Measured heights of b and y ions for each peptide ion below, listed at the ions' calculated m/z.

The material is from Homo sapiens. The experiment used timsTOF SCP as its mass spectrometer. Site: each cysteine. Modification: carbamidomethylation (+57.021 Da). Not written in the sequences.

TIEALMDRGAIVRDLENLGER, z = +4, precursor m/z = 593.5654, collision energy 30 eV
1) {361.183, 360} [y3]
2) {474.267, 382} [y4]
3) {588.310, 348} [y5]
4) {657.362, 876} [y11 2+]
5) {659.343, 1000} [b6]
6) {717.353, 259} [y6]
7) {721.392, 540} [y13 2+]
8) {830.437, 337} [y7]
9) {892.472, 528} [b16 2+]
10) {945.464, 135} [y8]
11) {949.494, 584} [b17 2+]
12) {979.018, 641} [y17 2+]

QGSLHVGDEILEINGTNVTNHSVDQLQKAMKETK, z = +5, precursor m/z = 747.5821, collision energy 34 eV
1) {354.191, 308} [y6 2+]
2) {377.203, 804} [y3]
3) {386.203, 794} [b4]
4) {397.693, 1000} [b8 2+]
5) {462.215, 757} [b9 2+]
6) {505.298, 701} [y4]
7) {518.757, 720} [b10 2+]
8) {523.262, 691} [b5]
9) {575.299, 636} [b11 2+]
10) {602.840, 393} [y10 2+]
11) {622.331, 589} [b6]
12) {636.339, 187} [y5]
13) {639.820, 794} [b12 2+]
14) {696.362, 720} [b13 2+]
15) {707.376, 318} [y6]
16) {753.403, 411} [y13 2+]
17) {794.379, 355} [b8]
18) {821.933, 467} [y14 2+]
19) {835.471, 299} [y7]
20) {923.422, 84} [b9]
21) {929.478, 467} [y16 2+]
22) {979.012, 701} [y17 2+]
23) {1036.034, 776} [y18 2+]
24) {1036.506, 168} [b10]
25) {1076.613, 84} [y9]
26) {1086.557, 439} [y19 2+]

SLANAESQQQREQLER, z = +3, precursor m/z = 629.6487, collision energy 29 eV
1) {272.160, 366} [b3]
2) {417.246, 353} [y3]
3) {651.331, 1000} [y10 2+]
4) {674.347, 412} [y5]
5) {715.853, 314} [y11 2+]
6) {751.371, 405} [y12 2+]
7) {808.393, 229} [y13 2+]
8) {843.911, 307} [y14 2+]

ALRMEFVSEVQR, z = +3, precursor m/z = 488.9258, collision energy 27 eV
1) {303.178, 875} [y2]
2) {341.230, 966} [b3]
3) {402.246, 955} [y3]
4) {424.228, 1000} [b7 2+]
5) {472.270, 557} [b4]
6) {531.289, 455} [y4]
7) {601.313, 761} [b5]
8) {618.321, 727} [y5]
9) {748.381, 250} [b6]
10) {1063.524, 273} [b9]